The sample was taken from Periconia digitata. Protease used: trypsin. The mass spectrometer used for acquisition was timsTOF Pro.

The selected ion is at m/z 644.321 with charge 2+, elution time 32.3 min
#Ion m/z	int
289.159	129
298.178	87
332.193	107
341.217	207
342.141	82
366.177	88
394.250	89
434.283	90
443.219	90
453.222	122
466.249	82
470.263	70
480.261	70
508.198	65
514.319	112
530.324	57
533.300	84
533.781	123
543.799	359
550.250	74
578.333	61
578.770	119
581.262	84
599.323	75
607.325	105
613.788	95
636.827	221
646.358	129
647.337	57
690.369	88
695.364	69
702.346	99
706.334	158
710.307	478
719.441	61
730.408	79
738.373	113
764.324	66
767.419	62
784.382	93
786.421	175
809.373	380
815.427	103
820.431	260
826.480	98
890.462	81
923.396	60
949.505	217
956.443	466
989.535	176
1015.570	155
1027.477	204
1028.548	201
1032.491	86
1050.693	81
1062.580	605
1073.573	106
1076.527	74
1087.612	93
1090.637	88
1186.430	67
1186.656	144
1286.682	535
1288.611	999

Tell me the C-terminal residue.
R, that is, arginine.

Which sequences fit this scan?
LFAFVEYENR - near certain, 99%

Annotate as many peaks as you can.
y(2) +NR 289.159
y(4) +YE 581.262
y(5) +E 710.307
y(6) +V 809.373
y(7) +F 956.443
y(8) +A 1027.477
b(3) +LFA 332.193
b(5) +FV 578.333
y(9)-H2O++ 578.770
int FAF 366.177

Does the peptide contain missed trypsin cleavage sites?
The peptide contains none.